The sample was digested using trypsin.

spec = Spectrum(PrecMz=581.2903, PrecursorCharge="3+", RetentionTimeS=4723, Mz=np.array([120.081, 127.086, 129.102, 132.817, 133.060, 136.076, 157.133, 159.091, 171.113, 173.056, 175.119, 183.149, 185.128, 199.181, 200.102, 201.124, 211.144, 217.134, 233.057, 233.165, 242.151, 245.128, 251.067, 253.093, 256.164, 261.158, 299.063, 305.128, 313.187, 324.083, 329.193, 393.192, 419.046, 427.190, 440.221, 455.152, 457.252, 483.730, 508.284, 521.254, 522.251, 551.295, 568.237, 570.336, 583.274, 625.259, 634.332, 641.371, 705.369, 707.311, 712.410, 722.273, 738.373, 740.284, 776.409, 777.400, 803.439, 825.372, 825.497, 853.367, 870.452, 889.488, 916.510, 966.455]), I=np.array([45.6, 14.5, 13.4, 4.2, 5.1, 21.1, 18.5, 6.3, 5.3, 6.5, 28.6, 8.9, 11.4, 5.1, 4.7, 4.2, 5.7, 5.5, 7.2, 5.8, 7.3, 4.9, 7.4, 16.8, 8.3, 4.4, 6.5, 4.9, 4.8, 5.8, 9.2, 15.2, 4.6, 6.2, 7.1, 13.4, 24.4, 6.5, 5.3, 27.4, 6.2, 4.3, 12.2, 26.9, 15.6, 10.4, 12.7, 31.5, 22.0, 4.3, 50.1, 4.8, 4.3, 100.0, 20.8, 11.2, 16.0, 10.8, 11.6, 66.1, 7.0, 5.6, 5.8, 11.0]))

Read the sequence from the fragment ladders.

Neutral precursor mass: 1740.849 Da, from m/z 581.2903 at charge 3+.

y ladder, starting at 19.018 for water plus a proton, read from the C-terminus:
y1 175.119: +156.101 = R
y3 393.192: +218.073 = a gap (could be A + M(+15.99), or M + S, in either order)
y4 521.254: +128.062 = Q
y5 634.332: +113.078 = L/I
y6 705.369: +71.037 = A
y7 776.409: +71.040 = A
y8 889.488: +113.079 = L/I
Remainder from the last y ion to MH+: 852.37 = a stretch that the mass alone does not identify

Take a proton (1.007) as the start and read the b series from the N-terminus:
b2 253.093: +252.086 = a gap (could be D + H, in either order)
b4 455.152: +202.059 = a gap (could be A + M, or C + V, or D + S, in either order)
b5 568.237: +113.085 = L/I
b6 625.259: +57.022 = G
b7 740.284: +115.025 = D
b8 853.367: +113.083 = L/I
b9 966.455: +113.088 = L/I

Partial sequence: [gap 252.086][gap 202.059]LGDLLAALQ[gap 218.073]R. L is written for L/I.

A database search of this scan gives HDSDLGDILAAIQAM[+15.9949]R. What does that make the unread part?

- HD: calculated 252.086, observed 252.086
- SD: calculated 202.059, observed 202.059
- AM[+15.9949]: calculated 218.073, observed 218.073
Total: 1740.846 Da calculated, 1740.849 Da from the precursor.

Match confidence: very high, 99%
Assignments: internal-LA-CO at 157.133, internal-LG at 171.113, internal-GD at 173.056, y1+ at 175.119, internal-LA at 185.128, internal-QA at 200.102, internal-IQ at 242.151, b2+ at 253.093, internal-LAA at 256.164, y2-NH3+ at 305.128, internal-AIQ at 313.187, y3-CH4SO+ at 329.193, y3+ at 393.192, b8++ at 427.190, b4+ at 455.152, y4-CH4SO+ at 457.252, b9++ at 483.730, y4+ at 521.254, b5+ at 568.237, y5-CH4SO+ at 570.336, b6+ at 625.259, y5+ at 634.332, y6-CH4SO+ at 641.371, y6+ at 705.369, y7-CH4SO+ at 712.410, b7-H2O+ at 722.273, b7+ at 740.284, y7+ at 776.409, a8+ at 825.372, y8-CH4SO+ at 825.497, b8+ at 853.367, y8+ at 889.488, b9+ at 966.455